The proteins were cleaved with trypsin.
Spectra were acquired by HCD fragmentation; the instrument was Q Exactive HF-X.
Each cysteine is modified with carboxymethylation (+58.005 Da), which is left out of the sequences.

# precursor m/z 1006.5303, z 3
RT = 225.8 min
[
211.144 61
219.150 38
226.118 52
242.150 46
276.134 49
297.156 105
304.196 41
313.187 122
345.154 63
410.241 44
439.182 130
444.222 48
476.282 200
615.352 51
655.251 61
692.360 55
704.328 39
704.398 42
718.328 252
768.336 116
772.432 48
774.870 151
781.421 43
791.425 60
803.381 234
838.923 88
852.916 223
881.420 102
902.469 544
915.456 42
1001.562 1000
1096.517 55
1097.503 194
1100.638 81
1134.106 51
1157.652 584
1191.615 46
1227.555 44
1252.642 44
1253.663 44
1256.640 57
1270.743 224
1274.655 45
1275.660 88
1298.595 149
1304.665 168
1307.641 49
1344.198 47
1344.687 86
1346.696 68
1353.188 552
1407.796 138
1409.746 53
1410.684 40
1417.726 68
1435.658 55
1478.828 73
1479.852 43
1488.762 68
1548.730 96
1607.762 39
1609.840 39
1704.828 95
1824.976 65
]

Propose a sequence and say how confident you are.
AQIPPEDSEIITNMAHLGVPIVTDSTLR - secure, 99%

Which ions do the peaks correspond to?
y9 at 1001.562; y11 at 1157.652; y25^2 at 1353.188; y25^3 at 902.469; y12 at 1270.743; y4 at 476.282; y24^2 at 1304.665; y13 at 1407.796; PPED internal at 439.182; b3 at 313.187; y25-NH3^2 at 1344.687; y10 at 1100.638; y14 at 1478.828; y17 at 1824.976; IP internal at 211.144; y7 at 791.425; y6 at 692.360; y26^2 at 1409.746; y21^2 at 1134.106; y25-H2O^2 at 1344.198; y22^2 at 1191.615; QI internal at 242.150; b4 at 410.241; y13^2 at 704.398